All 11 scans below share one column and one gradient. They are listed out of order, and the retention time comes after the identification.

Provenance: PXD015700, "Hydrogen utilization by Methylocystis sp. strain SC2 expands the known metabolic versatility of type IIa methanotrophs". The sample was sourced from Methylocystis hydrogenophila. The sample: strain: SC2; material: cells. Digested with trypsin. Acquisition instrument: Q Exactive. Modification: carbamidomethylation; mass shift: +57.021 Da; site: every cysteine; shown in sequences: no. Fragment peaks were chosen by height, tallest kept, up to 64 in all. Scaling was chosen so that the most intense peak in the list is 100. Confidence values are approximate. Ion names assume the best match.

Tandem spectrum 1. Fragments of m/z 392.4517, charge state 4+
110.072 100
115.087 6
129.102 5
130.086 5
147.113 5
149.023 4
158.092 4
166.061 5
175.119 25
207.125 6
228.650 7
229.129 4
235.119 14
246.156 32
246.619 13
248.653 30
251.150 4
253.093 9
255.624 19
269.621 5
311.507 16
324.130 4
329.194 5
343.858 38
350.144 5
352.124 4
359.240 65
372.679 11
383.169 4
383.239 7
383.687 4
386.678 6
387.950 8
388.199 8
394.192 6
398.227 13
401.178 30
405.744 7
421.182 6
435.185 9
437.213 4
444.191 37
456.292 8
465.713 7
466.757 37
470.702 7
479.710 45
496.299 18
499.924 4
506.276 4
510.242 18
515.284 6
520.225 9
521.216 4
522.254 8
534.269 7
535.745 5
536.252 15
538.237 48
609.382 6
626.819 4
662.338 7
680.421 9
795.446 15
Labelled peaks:
110.072,H immonium
158.092,y1-NH3
175.119,y1
207.125,internal-HP-CO
229.129,y2-NH3
235.119,internal-HP
246.156,y2
248.653,y4²⁺
251.150,internal-LH
253.093,internal-DH
269.621,b4²⁺
311.507,y8³⁺
324.130,internal-HDA
343.858,y9³⁺
350.144,internal-DHP
359.240,y3
383.169,b3-H2O
386.678,b6²⁺
387.950,prec-H2O⁴⁺
388.199,prec-NH3⁴⁺
398.227,y7²⁺
401.178,b3
421.182,internal-PHDA
435.185,b7-H2O²⁺
437.213,internal-HDAL
444.191,b7²⁺
466.757,y8²⁺
470.702,b8-H2O²⁺
479.710,b8²⁺
496.299,y4
506.276,y9-H2O²⁺
510.242,a4
515.284,y9²⁺
520.225,b4-H2O
534.269,internal-PHDAL
536.252,b9²⁺
538.237,b4
609.382,y5
680.421,y6
795.446,y7
Possible sequences: {"ERDHPHDALHLAR": "very strong"}
Elution time: 18.4 minutes

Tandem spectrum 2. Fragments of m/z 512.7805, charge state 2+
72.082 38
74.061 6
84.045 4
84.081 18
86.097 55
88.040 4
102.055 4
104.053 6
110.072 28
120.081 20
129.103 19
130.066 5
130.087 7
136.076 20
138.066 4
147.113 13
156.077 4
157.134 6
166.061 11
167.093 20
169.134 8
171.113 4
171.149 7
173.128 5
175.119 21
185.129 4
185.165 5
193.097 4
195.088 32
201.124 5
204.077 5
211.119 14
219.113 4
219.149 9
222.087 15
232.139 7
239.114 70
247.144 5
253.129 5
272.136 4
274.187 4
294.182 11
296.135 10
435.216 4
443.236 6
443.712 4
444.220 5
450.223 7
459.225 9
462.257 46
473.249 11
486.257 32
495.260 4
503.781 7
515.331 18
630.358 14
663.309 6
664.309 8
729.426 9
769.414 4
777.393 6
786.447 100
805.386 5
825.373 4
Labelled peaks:
72.082,V immonium
74.061,a1
86.097,L/I immonium
88.040,D immonium
110.072,H immonium
167.093,internal-HG-CO
175.119,y1
195.088,internal-HG
211.119,a2
239.114,b2
272.136,y2-NH3
296.135,b3
462.257,y8²⁺
515.331,y4
630.358,y5
729.426,y6
769.414,y7-NH3
786.447,y7
Possible sequences: {"THGVDLLNR": "very strong"}
Elution time: 36.3 minutes

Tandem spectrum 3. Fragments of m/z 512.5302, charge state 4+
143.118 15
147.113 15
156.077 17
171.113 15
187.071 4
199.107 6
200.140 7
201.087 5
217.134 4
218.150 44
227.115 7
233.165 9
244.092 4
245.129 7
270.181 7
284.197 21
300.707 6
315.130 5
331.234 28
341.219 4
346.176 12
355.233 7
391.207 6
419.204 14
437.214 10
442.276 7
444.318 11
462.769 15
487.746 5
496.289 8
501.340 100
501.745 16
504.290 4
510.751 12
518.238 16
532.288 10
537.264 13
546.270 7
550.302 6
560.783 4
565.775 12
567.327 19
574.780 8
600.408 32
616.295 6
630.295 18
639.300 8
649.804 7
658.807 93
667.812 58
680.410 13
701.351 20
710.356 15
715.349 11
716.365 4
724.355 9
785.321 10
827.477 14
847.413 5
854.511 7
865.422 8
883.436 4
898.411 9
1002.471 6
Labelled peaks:
143.118,internal-AV-CO
147.113,y1
171.113,internal-AV
187.071,internal-GE
200.140,y2-H2O
201.087,b2
218.150,y2
244.092,internal-GEG
270.181,internal-GLV
284.197,internal-GLI
300.707,y6²⁺
315.130,internal-AGEG
331.234,y3
355.233,internal-GLIA
419.204,b4-H2O
437.214,b4
444.318,y4
501.340,y5
501.745,b9-H2O²⁺
510.751,b9²⁺
532.288,b5-H2O
537.264,b10-H2O²⁺
546.270,b10²⁺
550.302,b5
565.775,b11-H2O²⁺
574.780,b11²⁺
600.408,y6
630.295,b12-H2O²⁺
639.300,b12²⁺
658.807,b13-H2O²⁺
667.812,b13²⁺
715.349,b14-H2O²⁺
724.355,b14²⁺
865.422,b8-H2O
883.436,b8
Possible sequences: {"EAVHLTTMHAGEGLVGLIAK": "very strong"}
Elution time: 77.5 minutes

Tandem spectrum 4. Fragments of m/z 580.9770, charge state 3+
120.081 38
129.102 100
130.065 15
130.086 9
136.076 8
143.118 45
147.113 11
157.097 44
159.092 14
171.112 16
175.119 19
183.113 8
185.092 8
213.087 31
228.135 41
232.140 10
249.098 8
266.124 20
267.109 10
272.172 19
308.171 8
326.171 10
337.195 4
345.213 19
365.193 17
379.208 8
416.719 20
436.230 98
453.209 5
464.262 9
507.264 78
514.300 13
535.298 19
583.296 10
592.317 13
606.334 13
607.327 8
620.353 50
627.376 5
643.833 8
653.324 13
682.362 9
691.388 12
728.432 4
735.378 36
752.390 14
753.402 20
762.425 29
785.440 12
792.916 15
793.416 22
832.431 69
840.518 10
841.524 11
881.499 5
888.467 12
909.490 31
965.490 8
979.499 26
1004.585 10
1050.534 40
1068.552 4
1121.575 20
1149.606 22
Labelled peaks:
120.081,F immonium
129.102,a2
143.118,internal-VA-CO
157.097,b2
171.112,internal-VA
175.119,y1
185.092,internal-PD-CO
213.087,internal-PD
228.135,b3
232.140,y2
266.124,internal-GAH
308.171,internal-AHV
326.171,internal-PDL
337.195,b8-H2O²⁺
365.193,internal-VGAH
379.208,y3
416.719,y8²⁺
436.230,y4
507.264,y5
592.317,b7
620.353,y6
643.833,y12²⁺
691.388,b8
735.378,y7
762.425,b9
792.916,y16²⁺
793.416,y16²⁺ 13C
832.431,y8
881.499,a10
909.490,b10
979.499,y9
1050.534,y10
1121.575,b12
1149.606,y11
Possible sequences: {"GVAVGAHVAFPDLAGFGR": "very strong"}
Elution time: 86.1 minutes

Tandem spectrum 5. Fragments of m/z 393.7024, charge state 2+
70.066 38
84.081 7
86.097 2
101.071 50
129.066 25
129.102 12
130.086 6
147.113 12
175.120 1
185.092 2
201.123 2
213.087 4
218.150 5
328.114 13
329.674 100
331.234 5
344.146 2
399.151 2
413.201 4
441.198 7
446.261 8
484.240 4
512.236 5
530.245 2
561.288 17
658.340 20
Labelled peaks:
70.066,P immonium
84.081,K-NH3 immonium
86.097,L/I immonium
101.071,a2
129.066,b2
129.102,y1-H2O
130.086,y1-NH3
147.113,y1
185.092,internal-PD-CO
201.123,y2-NH3
213.087,internal-PD
218.150,y2
328.114,internal-PDD
329.674,y6²⁺
331.234,y3
344.146,internal-DDL
399.151,internal-APDD
441.198,internal-PDDL
446.261,y4
512.236,internal-PDDLA
561.288,y5
658.340,y6
Possible sequences: {"GAPDDLAK": "very strong"}
Elution time: 19.1 minutes

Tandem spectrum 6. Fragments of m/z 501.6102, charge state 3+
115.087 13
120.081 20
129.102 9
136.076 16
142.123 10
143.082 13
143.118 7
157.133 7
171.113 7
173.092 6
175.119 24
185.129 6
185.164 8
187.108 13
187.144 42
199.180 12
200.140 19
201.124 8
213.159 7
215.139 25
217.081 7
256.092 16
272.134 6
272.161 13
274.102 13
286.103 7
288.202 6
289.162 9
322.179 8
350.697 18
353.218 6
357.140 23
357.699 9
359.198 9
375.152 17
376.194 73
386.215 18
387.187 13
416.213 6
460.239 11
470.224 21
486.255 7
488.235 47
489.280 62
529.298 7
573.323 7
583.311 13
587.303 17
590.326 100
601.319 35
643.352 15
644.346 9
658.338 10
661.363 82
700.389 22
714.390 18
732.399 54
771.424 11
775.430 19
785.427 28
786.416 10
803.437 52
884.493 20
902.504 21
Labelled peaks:
115.087,internal-AA-CO
143.082,internal-AA
143.118,internal-VA-CO
157.133,internal-AI-CO
171.113,internal-VA
173.092,internal-AT
175.119,y1
185.129,internal-AI
185.164,internal-IV-CO
187.144,a2
201.124,internal-LS
213.159,internal-IV
215.139,b2
217.081,internal-TD
256.092,internal-DSA-H2O
272.134,y2-NH3
272.161,internal-SAI
274.102,internal-DSA
289.162,y2
322.179,y6-H2O²⁺
357.699,y7-H2O²⁺
375.152,internal-TDSA
376.194,y3
387.187,internal-DSAI
416.213,internal-TLSN
460.239,a5
470.224,b5-H2O
488.235,b5
489.280,y4
573.323,a6
583.311,b6-H2O
590.326,y5
601.319,b6
643.352,y6-H2O
661.363,y6
700.389,b7
714.390,y7-H2O
732.399,y7
771.424,b8
785.427,y8-H2O
786.416,y8-NH3
803.437,y8
884.493,y9-H2O
902.504,y9
Possible sequences: {"ITDSAIVAAATLSNR": "very strong"}
Elution time: 70.1 minutes

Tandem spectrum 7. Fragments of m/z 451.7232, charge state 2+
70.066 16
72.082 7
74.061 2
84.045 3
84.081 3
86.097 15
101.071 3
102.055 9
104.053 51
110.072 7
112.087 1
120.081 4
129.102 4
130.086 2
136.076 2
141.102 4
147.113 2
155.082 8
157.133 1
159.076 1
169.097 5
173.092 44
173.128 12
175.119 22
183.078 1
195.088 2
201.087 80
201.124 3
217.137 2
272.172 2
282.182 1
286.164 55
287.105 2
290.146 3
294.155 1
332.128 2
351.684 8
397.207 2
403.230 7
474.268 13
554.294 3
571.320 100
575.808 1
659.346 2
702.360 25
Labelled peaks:
70.066,P immonium
84.045,E-H2O immonium
86.097,L/I immonium
102.055,E immonium
104.053,M immonium
112.087,R-NH3 immonium
141.102,internal-PA-CO
169.097,internal-PA
173.092,a2
175.119,y1
183.078,b2-H2O
201.087,b2
282.182,internal-PAL
286.164,y5²⁺
290.146,y2
332.128,b3
351.684,y6²⁺
397.207,internal-PALD
403.230,y3
474.268,y4
554.294,y5-NH3
571.320,y5
702.360,y6
Possible sequences: {"AEMPALDR": "very strong"}
Elution time: 38.1 minutes

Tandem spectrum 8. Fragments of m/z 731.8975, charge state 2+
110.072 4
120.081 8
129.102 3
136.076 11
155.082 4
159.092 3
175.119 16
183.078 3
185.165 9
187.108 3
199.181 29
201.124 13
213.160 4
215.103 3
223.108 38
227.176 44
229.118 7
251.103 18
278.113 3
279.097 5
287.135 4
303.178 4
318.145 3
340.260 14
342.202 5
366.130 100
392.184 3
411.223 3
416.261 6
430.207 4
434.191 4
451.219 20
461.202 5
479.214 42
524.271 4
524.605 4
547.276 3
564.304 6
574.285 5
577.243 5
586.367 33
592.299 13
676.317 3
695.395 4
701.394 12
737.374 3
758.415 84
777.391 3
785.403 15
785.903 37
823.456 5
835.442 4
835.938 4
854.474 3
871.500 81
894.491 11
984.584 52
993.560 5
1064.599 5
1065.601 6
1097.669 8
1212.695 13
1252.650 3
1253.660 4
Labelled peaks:
136.076,Y immonium
175.119,y1
199.181,internal-II-CO
201.124,internal-DI-CO
223.108,a2
227.176,internal-II
229.118,internal-DI
251.103,b2
279.097,internal-YD
303.178,y2
340.260,internal-III
342.202,internal-DII
366.130,b3
392.184,internal-YDI
416.261,y3
451.219,a4
461.202,b4-H2O
479.214,b4
564.304,a5
574.285,b5-H2O
586.367,y5
592.299,b5
701.394,y6
758.415,y7
854.474,y8-NH3
871.500,y8
984.584,y9
1097.669,y10
1212.695,y11
Possible sequences: {"SYDIIIGDGLLQR": "very strong"}
Elution time: 89.5 minutes

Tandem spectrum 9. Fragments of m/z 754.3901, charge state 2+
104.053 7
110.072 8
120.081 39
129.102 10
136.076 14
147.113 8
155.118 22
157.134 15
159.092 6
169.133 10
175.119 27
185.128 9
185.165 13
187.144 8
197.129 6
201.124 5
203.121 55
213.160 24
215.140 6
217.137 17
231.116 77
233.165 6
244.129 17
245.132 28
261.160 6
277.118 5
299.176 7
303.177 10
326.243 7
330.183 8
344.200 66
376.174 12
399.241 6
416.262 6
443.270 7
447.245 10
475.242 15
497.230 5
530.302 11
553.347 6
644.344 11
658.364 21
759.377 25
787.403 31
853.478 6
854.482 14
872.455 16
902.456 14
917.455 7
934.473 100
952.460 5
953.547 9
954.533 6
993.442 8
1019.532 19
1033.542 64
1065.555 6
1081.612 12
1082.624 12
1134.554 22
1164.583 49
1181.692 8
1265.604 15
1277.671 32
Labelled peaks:
104.053,M immonium
120.081,F immonium
175.119,y1
203.121,a2
217.137,internal-ML-CO
231.116,b2
245.132,internal-ML
277.118,internal-FE
303.177,y2
344.200,b3
376.174,internal-MLM
416.262,y3
447.245,a4
475.242,b4
530.302,y4
658.364,y5
787.403,y6
917.455,y7-NH3
934.473,y7
1033.542,y8
1164.583,y9
1277.671,y10
Possible sequences: {"VMLMVFEQNLQR": "very strong"}
Elution time: 89.4 minutes

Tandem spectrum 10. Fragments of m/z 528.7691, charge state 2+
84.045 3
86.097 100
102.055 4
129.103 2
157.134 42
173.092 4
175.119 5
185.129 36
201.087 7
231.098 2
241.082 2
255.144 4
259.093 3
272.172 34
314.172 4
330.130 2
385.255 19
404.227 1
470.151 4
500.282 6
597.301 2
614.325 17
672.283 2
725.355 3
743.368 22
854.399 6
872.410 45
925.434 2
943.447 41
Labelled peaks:
84.045,E-H2O immonium
86.097,L/I immonium
102.055,E immonium
157.134,a2
173.092,internal-AE-CO
175.119,y1
185.129,b2
201.087,internal-AE
231.098,internal-EE-CO
241.082,internal-EE-H2O
255.144,y2-NH3
259.093,internal-EE
272.172,y2
314.172,b3
330.130,internal-AEE
385.255,y3
500.282,y4
597.301,y5-NH3
614.325,y5
672.283,b6
725.355,y6-H2O
743.368,y6
854.399,y7-H2O
872.410,y7
925.434,y8-H2O
943.447,y8
Possible sequences: {"IAEENDIPR": "very strong"}
Elution time: 32.5 minutes

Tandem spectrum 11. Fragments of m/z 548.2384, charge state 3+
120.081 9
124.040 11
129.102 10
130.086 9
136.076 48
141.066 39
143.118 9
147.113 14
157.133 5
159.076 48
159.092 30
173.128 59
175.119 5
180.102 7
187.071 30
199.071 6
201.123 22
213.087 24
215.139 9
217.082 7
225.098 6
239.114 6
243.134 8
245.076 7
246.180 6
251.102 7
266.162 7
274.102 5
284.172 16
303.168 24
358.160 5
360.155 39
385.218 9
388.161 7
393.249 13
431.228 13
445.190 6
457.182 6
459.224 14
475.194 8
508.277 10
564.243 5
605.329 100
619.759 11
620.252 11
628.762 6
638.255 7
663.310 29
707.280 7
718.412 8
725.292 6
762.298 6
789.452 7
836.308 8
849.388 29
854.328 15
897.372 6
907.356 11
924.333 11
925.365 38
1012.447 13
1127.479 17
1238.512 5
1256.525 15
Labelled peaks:
129.102,y1-H2O
130.086,y1-NH3
136.076,Y immonium
147.113,y1
159.076,a2
159.092,W immonium
187.071,b2
266.162,y2-H2O
274.102,b3
284.172,y2
358.160,internal-LED
385.218,y3
445.190,internal-SLED
564.243,y8²⁺
619.759,y9-H2O²⁺
620.252,y9-NH3²⁺
628.762,y9²⁺
663.310,y5
849.388,y6
1012.447,y7
1127.479,y8
1238.512,y9-H2O
1256.525,y9
Possible sequences: {"GESLEDYWDYTHK": "very strong"}
Probable second peptide in the scan: YSHSYSEALPDFVK/3 at m/z 548.26, with y2 246.180, b2 251.102, b3 388.161, y3 393.249, b4 475.194, y4 508.277, y5 605.329, b5 638.255, y6 718.412, b6 725.292, y7 789.452, b7 854.328, b8 925.365
Elution time: 63.7 minutes